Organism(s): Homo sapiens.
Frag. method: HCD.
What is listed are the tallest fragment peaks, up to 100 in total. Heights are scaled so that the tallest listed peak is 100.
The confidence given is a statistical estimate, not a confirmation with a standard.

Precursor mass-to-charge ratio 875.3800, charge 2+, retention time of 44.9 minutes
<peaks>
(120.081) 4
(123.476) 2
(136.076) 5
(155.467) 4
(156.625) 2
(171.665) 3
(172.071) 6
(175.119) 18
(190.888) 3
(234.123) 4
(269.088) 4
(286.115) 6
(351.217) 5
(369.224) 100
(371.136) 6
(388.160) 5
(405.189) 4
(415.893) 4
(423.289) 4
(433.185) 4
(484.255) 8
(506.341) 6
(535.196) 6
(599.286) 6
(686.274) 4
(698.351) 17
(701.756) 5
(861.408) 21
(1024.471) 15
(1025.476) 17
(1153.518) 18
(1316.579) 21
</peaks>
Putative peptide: GNNFYEYYVDDPPR via the M+1 peak, probability 0.90
Theoretical neutral mass: 1747.7478 Da; Intensity explained: 81%; Bonds covered: 11 of 13; Organism: Homo sapiens
Peak labels: 120.081 is immonium F, 136.076 is immonium Y, 172.071 is b2, 175.119 is y1, 269.088 is b3-NH3, 286.115 is b3, 369.224 is y3, 405.189 is a4, 433.185 is b4, 484.255 is y4, 599.286 is y5, 698.351 is y6, 861.408 is y7, 1024.471 is y8, 1025.476 is y8 iso1, 1153.518 is y9, 1316.579 is y10